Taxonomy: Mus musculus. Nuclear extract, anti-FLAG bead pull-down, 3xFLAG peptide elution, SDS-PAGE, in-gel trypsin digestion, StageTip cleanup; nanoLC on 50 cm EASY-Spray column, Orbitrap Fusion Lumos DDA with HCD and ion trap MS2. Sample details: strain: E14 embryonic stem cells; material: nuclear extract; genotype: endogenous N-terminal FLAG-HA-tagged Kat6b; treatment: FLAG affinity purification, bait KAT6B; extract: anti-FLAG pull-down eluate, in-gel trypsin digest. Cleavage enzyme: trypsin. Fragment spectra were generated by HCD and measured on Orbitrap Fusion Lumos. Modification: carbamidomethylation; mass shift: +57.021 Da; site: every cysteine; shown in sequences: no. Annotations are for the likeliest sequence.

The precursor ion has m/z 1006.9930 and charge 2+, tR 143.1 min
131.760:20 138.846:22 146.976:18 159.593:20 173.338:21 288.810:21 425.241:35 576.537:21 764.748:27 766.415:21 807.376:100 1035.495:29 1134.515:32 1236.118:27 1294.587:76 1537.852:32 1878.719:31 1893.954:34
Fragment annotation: 425.241 int VVEP | 807.376 y6 | 1035.495 y8 | 1294.587 y10
First choice: ELYSLLCVVEPDLFCR (toss-up, 60%)